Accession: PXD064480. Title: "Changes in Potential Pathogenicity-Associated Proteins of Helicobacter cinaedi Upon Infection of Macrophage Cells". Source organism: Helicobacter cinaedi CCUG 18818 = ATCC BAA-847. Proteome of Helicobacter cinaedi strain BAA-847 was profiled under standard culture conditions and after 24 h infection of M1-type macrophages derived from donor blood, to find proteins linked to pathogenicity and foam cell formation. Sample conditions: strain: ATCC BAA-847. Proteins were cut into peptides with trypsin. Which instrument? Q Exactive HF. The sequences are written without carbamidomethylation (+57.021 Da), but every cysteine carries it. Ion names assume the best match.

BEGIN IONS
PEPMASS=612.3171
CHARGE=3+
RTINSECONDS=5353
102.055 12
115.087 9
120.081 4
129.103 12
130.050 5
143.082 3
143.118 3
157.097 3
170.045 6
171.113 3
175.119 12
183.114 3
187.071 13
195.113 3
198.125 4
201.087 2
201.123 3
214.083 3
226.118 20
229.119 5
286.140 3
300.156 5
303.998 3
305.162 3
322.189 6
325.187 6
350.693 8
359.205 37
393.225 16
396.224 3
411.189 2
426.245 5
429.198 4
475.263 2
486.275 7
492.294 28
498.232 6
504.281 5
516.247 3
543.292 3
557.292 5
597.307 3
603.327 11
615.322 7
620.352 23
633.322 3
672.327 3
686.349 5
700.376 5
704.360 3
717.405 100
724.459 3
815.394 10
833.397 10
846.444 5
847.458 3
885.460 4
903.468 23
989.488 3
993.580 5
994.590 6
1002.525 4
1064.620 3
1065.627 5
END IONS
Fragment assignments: {"y1": 175.119, "y2": 322.189, "y3": 393.225, "y4": 492.294, "y5": 620.352, "y6": 717.405, "y6++": 359.205, "y7": 846.444, "y8": 903.468, "y9": 1002.525, "b4": 504.281, "b5": 633.322, "b6": 704.360, "b7": 833.397, "b9": 989.488, "b12++": 672.327, "y2-NH3": 305.162, "y4-NH3": 475.263, "y5-NH3": 603.327, "y6-NH3": 700.376, "y6-NH3++": 350.693, "y8-H2O": 885.460, "y10-H2O++": 557.292, "b4-H2O": 486.275, "b5-H2O": 615.322, "b6-H2O": 686.349, "b7-H2O": 815.394, "a1": 102.055, "internal-VG-CO": 129.103, "internal-VA-CO": 143.118, "internal-VG": 157.097, "internal-VA": 171.113, "internal-GE": 187.071, "internal-PQ-CO": 198.125, "internal-EA": 201.087, "internal-VE-CO": 201.123, "internal-PQ": 226.118, "internal-VE": 229.119, "internal-EVG": 286.140, "internal-VEA": 300.156, "internal-PQV": 325.187, "internal-PQVA": 396.224, "internal-VEAE": 429.198, "internal-PQVAF": 543.292, "Imm-F": 120.081}
Likeliest peptide: EFKVEAEVGEPQVAFR (high)
Modifications: none
Formula: C83H127N21O26
Calculated mass: 1833.9261 Da
Mass error: +1.8 ppm
Explained intensity: 85%
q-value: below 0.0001
Protein: Elongation factor G (fusA, A0AAI8MNR2)
Location: 468-483
Protein's organism: Helicobacter cinaedi
Precursor neutral mass: 1833.929 Da